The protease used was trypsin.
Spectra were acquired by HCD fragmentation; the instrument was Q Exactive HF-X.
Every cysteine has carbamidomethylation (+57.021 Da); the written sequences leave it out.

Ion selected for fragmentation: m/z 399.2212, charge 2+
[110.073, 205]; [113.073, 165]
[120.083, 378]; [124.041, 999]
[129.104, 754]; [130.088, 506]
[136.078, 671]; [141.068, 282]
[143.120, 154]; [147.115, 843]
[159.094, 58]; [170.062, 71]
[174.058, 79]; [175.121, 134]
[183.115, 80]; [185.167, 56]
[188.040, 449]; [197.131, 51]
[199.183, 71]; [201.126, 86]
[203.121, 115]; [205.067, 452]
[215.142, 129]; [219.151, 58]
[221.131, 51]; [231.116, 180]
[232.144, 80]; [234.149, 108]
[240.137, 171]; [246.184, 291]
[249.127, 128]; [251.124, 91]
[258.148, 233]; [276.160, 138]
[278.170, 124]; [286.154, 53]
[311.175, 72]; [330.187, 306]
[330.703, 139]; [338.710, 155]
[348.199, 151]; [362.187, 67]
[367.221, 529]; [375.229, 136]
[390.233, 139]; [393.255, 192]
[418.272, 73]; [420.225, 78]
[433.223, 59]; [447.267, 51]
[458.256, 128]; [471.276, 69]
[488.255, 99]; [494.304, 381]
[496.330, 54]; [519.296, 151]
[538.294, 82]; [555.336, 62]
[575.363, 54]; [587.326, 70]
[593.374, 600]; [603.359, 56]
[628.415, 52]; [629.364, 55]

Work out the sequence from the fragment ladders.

Converting the precursor at m/z 399.2212 (2+) to neutral mass gives 796.428 Da.

y series, C-terminal end first, starting from the mass of water plus a proton (19.018):
y1 147.115: +128.097 = K
y2 246.184: +99.069 = V
y3 393.255: +147.071 = F
y4 494.304: +101.049 = T
y5 593.374: +99.070 = V
From the final y ion to the full peptide (MH+): 204.06 = a gap that may be G + M(+15.99) (this step gives no order)

Together the steps give {204.06}VTFVK, with each open stretch written as its mass.

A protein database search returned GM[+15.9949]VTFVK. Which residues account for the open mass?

Gap 204.06 -> GM[+15.9949] (204.057)
The whole peptide comes to 796.415 Da, against 796.428 measured.

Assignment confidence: 99%
Explained peaks:
mz,ion
147.115,y1
129.104,y1-H2O
593.374,y5
367.221,precursor-CH4SO++
130.088,y1-NH3
205.067,b2
494.304,y4
120.083,imm. F
330.187,VTF-H2O internal
246.184,y2
141.068,b2-CH4SO
393.255,y3
240.137,b3-CH4SO
348.199,VTF internal
488.255,b5-CH4SO
587.326,b6-CH4SO
575.363,y5-H2O
447.267,VTFV internal